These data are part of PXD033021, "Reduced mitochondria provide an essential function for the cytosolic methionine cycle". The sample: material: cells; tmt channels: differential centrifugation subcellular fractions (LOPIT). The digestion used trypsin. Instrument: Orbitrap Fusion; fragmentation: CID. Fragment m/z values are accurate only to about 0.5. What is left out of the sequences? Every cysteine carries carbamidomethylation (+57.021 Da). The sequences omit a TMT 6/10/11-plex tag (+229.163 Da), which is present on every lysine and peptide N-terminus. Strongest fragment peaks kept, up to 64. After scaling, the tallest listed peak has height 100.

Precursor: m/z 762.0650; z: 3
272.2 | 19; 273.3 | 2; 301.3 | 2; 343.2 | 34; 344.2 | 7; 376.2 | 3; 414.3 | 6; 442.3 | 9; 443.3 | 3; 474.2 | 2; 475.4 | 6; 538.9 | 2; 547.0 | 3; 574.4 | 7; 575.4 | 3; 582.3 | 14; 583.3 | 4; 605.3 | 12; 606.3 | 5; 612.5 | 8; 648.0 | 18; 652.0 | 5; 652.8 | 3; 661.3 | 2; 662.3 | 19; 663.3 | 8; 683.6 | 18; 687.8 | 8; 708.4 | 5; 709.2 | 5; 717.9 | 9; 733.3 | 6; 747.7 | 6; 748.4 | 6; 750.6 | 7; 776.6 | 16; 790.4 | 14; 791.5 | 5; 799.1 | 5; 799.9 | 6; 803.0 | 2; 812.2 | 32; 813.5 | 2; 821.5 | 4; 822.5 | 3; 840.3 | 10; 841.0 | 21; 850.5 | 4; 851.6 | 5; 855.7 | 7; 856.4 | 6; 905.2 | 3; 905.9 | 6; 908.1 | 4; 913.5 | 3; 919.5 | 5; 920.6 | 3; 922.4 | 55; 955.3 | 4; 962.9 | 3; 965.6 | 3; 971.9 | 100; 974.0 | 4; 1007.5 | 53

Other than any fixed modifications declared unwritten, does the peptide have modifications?
Nope.

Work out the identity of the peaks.
272.2 y(2)
343.2 y(3)
442.3 y(4)
605.3 y(5)
662.3 y(6)
733.3 y(7)
790.4 y(8)
919.5 y(9)
301.3 b(1)
414.3 b(2)
582.3 b(4)
821.5 b(7)
965.6 b(9)
612.5 b(11)++
648.0 b(12)++
683.6 b(13)++
776.6 b(15)++
812.2 b(16)++
840.3 b(17)++
922.4 b(18)++
971.9 b(19)++
443.3 y(4) 13C
583.3 b(4) 13C
606.3 y(5) 13C
663.3 y(6) 13C
791.5 y(8) 13C
822.5 b(7) 13C
920.6 y(9) 13C

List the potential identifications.
ALPAPAAGSEEAAEGAGYVAPR
Assignment confidence: near certain, 99%
Could also be: nothing close